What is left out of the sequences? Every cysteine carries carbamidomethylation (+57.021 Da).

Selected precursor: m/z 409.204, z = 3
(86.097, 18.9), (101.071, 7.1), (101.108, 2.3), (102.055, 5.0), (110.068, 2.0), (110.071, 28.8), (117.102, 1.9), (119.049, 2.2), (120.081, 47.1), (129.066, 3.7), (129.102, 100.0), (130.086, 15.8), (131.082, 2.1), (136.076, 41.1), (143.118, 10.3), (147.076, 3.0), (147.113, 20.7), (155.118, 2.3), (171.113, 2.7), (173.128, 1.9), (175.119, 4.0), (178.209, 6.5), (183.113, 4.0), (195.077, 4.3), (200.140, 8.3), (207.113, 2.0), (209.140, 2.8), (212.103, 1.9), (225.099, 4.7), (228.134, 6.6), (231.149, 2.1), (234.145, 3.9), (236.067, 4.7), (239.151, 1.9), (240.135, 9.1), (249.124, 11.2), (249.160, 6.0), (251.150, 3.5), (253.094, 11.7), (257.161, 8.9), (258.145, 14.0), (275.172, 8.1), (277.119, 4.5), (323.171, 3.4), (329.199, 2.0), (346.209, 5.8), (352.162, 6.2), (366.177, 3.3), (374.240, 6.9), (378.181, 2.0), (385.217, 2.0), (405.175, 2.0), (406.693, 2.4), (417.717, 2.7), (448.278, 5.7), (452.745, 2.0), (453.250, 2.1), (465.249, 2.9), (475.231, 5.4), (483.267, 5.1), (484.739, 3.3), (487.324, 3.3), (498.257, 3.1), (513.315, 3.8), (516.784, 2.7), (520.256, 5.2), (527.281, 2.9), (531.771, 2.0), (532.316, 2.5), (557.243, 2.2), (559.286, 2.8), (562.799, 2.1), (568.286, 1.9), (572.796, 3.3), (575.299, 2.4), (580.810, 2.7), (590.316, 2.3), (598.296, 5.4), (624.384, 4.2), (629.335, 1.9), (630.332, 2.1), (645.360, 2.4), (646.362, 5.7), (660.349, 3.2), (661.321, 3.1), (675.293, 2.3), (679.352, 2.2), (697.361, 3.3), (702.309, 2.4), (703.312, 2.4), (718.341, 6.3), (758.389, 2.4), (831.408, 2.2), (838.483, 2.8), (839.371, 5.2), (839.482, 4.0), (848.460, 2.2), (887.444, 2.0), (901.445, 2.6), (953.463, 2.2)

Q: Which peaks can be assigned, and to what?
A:
147.113 → y1 +K
275.172 → y3 +GA
346.209 → y4 +A
483.267 → y5 +H
598.296 → y6 +N(deam)
697.361 → y7 +V
417.717 → y8 2+ +H
475.231 → y9 2+ +D
531.771 → y10 2+ +L
129.102 → y1-H2O
130.086 → y1-NH3
200.140 → y2-H2O
257.161 → y3-H2O
258.145 → y3-NH3
249.160 → a2
352.162 → DHV internal
366.177 → LDH internal
465.249 → LDHV internal
86.097 → imm. L/I
101.108 → imm. K
110.071 → imm. H
136.076 → imm. Y

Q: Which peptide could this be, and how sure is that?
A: YLDHVN(deam)HAGAK (confidence 99%)

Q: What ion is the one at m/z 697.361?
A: Identity of m/z 697.361: y7 - the last 7 residues (VNHAGAK), charge 1+.

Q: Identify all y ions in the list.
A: y1, y3, y4, y5, y6, y7, y8, y9 and y10.